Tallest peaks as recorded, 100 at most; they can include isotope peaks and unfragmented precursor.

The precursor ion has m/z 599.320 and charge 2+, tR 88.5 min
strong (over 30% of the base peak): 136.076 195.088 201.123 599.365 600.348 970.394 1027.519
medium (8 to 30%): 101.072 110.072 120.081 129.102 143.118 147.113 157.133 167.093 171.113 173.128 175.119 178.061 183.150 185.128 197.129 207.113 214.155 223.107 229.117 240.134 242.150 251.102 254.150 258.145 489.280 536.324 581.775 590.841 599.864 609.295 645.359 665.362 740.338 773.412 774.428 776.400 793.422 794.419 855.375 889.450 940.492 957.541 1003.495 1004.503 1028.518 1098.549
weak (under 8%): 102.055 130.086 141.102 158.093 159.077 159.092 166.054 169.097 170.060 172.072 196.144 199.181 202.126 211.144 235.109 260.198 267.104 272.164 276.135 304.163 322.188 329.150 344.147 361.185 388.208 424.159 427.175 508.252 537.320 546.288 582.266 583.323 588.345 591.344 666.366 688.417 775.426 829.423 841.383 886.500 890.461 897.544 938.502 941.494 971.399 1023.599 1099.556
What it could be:
1. VASFQETLFR, 0.99
Calculated monoisotopic mass: 1196.6190 Da
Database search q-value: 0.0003
Observed mass: 1196.625 Da
Annotation:
y8 1027.519
b2 171.113
immonium F 120.081
y1 175.119
y6 793.422
a2 143.118
y8 13C 1028.518
y5 665.362
y9 1098.549
y7 940.492
y6 13C 794.419
b3-H2O 240.134
y4 536.324
immonium Q 101.072
y6-NH3 776.400
b3 258.145
y5 13C 666.366
y9 13C 1099.556
y2 322.188
y7 13C 941.494
immonium E 102.055
y1-NH3 158.093
y6-H2O^2+ 388.208

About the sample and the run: Digestion: trypsin. Fragmented by HCD.